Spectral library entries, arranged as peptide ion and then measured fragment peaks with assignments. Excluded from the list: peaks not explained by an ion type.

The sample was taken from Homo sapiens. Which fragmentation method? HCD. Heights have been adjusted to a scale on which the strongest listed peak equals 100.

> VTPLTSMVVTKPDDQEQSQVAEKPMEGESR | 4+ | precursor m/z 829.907
969.456 / 100 "y26^3"
1080.479 / 95 "y19^2"
183.149 / 85 "internal PL-CO"
780.128 / 79 "y28^4 M+1"
173.129 / 78 "a2"
1039.501 / 77 "y28^3"
805.348 / 76 "y7"
779.877 / 60 "y28^4"
201.123 / 60 "b2"
211.144 / 57 "internal PL"
935.773 / 35 "y25^3"
863.082 / 32 "y23^3"
312.192 / 32 "internal TPL"
1195.050 / 28 "y21^2"
1133.526 / 26 "y10"
629.333 / 25 "internal PLTSMV"
1007.150 / 24 "y27^3"
1244.586 / 21 "y22^2"
230.150 / 21 "internal TK"
262.151 / 20 "y2"
720.655 / 16 "y19^3"
933.445 / 16 "y8"
1144.528 / 16 "y20^2"
530.264 / 15 "internal PLTSM"
1062.491 / 14 "y9"
797.036 / 13 "y21^3"
916.928 / 13 "y16^2"
906.763 / 12 "y24^3"
419.196 / 12 "internal TSMV"
467.226 / 12 "y8^2"
448.215 / 11 "y4"
763.353 / 11 "y20^3"
399.224 / 10 "internal PLTS"
724.347 / 9 "y13^2"
974.441 / 9 "y17^2"
788.379 / 9 "y14^2"
294.181 / 9 "internal TPL-H2O"
1232.600 / 8 "y11"
825.652 / 8 "p-NH3^4"
1294.121 / 8 "y23^2"
318.148 / 7 "internal SMV"
403.180 / 7 "y7^2"
280.166 / 7 "b3-H2O"
320.127 / 7 "internal TSM"
567.267 / 7 "y10^2"
175.119 / 6 "y1"
616.801 / 6 "y11^2"
852.898 / 6 "y15^2"
805.138 / 6 "y29^4"
825.406 / 6 "p-H2O^4"
811.438 / 6 "b8-H2O"
302.116 / 6 "internal TSM-H2O"
101.071 / 5 "imm(Q)"
215.139 / 5 "internal LT"
102.055 / 5 "imm(E)"
104.053 / 5 "imm(M)"
1360.654 / 5 "y12"
1071.963 / 5 "y19-NH3^2"
231.115 / 5 "internal MV"
1031.953 / 5 "y18^2"
1453.677 / 5 "y26^2"
1447.695 / 4 "y13"
Reliability: confident, 99%

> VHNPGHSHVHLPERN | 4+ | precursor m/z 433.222
515.257 / 100 "y4"
237.135 / 35 "b2"
498.231 / 21 "y4-NH3"
258.131 / 20 "y4^2"
351.177 / 16 "b3"
628.341 / 13 "y5"
551.767 / 12 "b10^2"
383.204 / 12 "y6^2"
209.140 / 11 "a2"
765.402 / 11 "y6"
866.399 / 10 "b8"
690.357 / 9 "y12^2"
374.198 / 9 "y6-H2O^2"
408.453 / 8 "y14^4"
965.473 / 8 "b9"
460.571 / 7 "y12^3"
418.203 / 7 "y3"
488.233 / 7 "b5-NH3"
249.619 / 7 "y4-NH3^2"
483.239 / 7 "b9^2"
747.392 / 6 "y6-H2O"
544.780 / 6 "y9^2"
289.161 / 5 "y2"
424.698 / 5 "b8-H2O^2"
615.300 / 5 "internal PGHSHV"
611.318 / 4 "y5-NH3"
613.314 / 4 "y10^2"
937.475 / 4 "a9"
729.347 / 4 "b7"
542.762 / 4 "b10-H2O^2"
Reliability: confident, 99%

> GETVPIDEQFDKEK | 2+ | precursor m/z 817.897
1248.609 / 100 "y10"
270.108 / 59 "b3-H2O"
288.119 / 56 "b3"
624.807 / 48 "y10^2"
187.071 / 28 "b2"
369.177 / 27 "b4-H2O"
1038.473 / 20 "y8"
183.149 / 12 "internal PI-CO"
923.450 / 11 "y7"
159.077 / 8 "a2"
326.171 / 8 "internal PID"
404.251 / 8 "y3"
666.345 / 7 "y5"
129.103 / 7 "y1-H2O"
1151.549 / 7 "y9"
455.216 / 6 "internal PIDE"
1231.596 / 6 "y10-NH3"
674.347 / 6 "y11^2"
211.144 / 6 "internal PI"
1230.594 / 5 "y10-H2O"
519.276 / 3 "y4"
583.272 / 3 "internal PIDEQ"
387.189 / 3 "b4"
359.193 / 3 "a4"
147.113 / 3 "y1"
1448.708 / 2 "y12"
258.146 / 2 "y2-H2O"
794.408 / 2 "y6"
730.342 / 2 "internal PIDEQF"
576.281 / 2 "y9^2"
373.136 / 2 "internal DEQ"
130.087 / 1 "y1-NH3"
Reliability: confident, 99%

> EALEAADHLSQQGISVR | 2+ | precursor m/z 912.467
874.475 / 100 "y8"
987.566 / 72 "y9"
1124.616 / 60 "y10"
175.120 / 49 "y1"
1239.646 / 40 "y11"
361.220 / 38 "y3"
659.387 / 30 "y6"
201.087 / 29 "b2"
1310.678 / 26 "y12"
531.326 / 25 "y5"
296.161 / 25 "b3-H2O"
787.441 / 24 "y7"
1381.724 / 14 "y13"
950.464 / 14 "b9"
314.172 / 13 "b3"
837.380 / 11 "b8"
243.134 / 10 "internal LE"
903.956 / 10 "p-NH3^2"
110.071 / 7 "imm(H)"
274.188 / 7 "y2"
272.125 / 7 "internal EAA"
173.091 / 6 "a2"
Reliability: confident, 99%